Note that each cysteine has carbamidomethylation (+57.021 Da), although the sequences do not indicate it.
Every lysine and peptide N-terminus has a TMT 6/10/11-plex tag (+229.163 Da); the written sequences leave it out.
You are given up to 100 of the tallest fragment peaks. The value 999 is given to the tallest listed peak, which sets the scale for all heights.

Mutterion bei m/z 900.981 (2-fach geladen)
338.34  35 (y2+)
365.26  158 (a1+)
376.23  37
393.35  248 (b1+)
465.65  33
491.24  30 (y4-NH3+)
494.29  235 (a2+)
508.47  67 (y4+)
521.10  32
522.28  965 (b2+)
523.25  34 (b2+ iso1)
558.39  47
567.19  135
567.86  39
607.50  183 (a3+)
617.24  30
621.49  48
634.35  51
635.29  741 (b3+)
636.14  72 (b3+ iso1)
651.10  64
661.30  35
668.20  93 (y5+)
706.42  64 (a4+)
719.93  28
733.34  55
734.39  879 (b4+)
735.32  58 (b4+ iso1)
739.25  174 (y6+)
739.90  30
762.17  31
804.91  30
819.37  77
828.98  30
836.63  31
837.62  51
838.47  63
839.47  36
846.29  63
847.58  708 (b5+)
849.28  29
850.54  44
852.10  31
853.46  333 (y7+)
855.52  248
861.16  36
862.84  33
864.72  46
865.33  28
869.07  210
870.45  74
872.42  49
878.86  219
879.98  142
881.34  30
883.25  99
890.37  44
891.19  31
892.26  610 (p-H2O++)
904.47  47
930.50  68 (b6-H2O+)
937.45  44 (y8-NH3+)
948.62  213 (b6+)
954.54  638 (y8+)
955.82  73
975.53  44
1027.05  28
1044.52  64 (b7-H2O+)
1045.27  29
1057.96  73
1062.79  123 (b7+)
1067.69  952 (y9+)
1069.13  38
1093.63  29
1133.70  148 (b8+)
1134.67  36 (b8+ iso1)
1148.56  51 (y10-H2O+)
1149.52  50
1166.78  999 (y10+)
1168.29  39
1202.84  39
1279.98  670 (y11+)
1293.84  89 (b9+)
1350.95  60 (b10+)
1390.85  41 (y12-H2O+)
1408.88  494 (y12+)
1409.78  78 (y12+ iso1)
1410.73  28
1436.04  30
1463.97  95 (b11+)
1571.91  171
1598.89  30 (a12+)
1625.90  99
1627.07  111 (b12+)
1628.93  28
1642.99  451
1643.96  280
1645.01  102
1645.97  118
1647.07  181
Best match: YEIVLTNACGLYR (prob. 0.99)
Modified residues: only the fixed ones
Molecular formula: C78[13C]4H130N19[15N]O23S
Monoisotopic mass: 1799.9443 Da
Cleavages seen: 12 of 12
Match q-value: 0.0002
Protein: Plant auxin-responsive GH3 (PAPYR_1799, A0ABQ8UTE5)
Residues: 408-420
Protein's organism: Paratrimastix pyriformis
Measured neutral mass: 1799.947 Da

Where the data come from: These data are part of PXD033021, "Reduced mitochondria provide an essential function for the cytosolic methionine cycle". The sample derives from Paratrimastix pyriformis. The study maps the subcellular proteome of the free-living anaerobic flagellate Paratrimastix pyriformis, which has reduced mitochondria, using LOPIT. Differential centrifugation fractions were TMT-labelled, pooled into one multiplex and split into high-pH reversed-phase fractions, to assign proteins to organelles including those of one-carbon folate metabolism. Conditions of this sample: material: cells; tmt channels: differential centrifugation subcellular fractions (LOPIT). Protease used: trypsin. The fragmentation method was CID, and the measurements were made on Orbitrap Fusion. Expect fragment mass errors of up to 0.5 m/z.